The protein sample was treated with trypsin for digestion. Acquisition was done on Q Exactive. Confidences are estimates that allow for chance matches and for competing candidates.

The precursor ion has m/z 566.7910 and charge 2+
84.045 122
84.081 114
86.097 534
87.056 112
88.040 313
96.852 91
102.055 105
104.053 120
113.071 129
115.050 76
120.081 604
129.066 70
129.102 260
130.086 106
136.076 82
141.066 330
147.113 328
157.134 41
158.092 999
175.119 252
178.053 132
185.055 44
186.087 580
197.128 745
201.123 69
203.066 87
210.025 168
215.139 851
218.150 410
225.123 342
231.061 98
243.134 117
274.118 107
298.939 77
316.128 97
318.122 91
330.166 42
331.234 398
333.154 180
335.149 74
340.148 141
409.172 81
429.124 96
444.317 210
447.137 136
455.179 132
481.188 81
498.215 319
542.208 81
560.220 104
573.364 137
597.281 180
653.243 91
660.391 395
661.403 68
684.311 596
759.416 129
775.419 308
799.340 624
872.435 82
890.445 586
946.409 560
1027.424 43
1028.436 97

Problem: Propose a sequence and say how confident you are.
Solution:
#1 ELDDSEILAK 0.99

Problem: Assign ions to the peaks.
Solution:
a2 215.139
y8 890.445
L/I immonium 86.097
y2 218.150
y3 331.234
y6 660.391
b2-H2O 225.123
y1 147.113
D immonium 88.040
y7 775.419
y1-H2O 129.102
y4 444.317
b3-H2O 340.148
y5 573.364
internal DDSE 447.137
b4-H2O 455.179
E-H2O immonium 84.045
b2 243.134
K-NH3 immonium 84.081
y1-NH3 130.086
a1 102.055
b5 560.220
y8-H2O 872.435
b5-H2O 542.208
y2-NH3 201.123
a3 330.166
Likely interfering peptide: NAFDSVYC[Carbamidomethyl]R, 2+, precursor 566.25. Ions: y1 175.119, b2 186.087, b3 333.154, y2 335.149, y3 498.215, y4 597.281, y5 684.311, y6 799.340, y7 946.409